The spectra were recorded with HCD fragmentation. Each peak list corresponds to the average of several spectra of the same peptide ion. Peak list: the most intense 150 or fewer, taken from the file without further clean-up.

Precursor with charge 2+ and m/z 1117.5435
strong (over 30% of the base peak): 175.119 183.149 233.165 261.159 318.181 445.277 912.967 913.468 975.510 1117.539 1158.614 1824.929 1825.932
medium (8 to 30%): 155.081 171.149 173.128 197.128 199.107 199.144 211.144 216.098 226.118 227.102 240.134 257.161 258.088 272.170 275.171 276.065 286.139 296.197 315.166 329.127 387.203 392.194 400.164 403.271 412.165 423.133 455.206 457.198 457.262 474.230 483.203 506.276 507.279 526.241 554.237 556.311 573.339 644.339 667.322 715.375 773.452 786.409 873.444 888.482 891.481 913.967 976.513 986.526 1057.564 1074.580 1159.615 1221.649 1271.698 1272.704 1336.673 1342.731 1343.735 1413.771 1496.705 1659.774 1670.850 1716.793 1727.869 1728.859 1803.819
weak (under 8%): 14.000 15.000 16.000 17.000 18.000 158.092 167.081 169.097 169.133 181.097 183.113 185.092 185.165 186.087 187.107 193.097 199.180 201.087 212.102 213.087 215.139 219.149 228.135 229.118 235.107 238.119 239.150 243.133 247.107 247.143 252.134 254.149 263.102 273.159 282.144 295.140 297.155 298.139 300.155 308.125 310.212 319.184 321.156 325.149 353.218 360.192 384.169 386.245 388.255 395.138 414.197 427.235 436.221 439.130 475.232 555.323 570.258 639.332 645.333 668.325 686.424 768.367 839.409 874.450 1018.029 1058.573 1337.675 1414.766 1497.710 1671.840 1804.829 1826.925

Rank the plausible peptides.
FLGLSGYC[+57.0215]DFVSDSIQGLQK
Assignment confidence: 99%

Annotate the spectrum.
a2 at 233.17; y2-18 at 257.16; b2 at 261.16; y2 at 275.17; SGY internal at 308.13; GLSG internal at 315.17; b3 at 318.18; b3+i at 319.18; y3 at 388.26; C[+57.0215]DF internal at 423.13; QGLQ internal at 427.24; YC[+57.0215]D internal at 439.13; y4 at 445.28; y5-17 at 556.31; y5 at 573.34; y6 at 686.42; y7 at 773.45; y8 at 888.48; y9 at 975.51; y9+i at 976.51; y10 at 1074.58; precursor^2 at 1117.54; y11 at 1221.65; y12 at 1336.67; y12+i at 1337.68; y13 at 1496.71; y13+i at 1497.71; y14 at 1659.77; y15 at 1716.79; y16 at 1803.82; y16+i at 1804.83

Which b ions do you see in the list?
b2 and b3.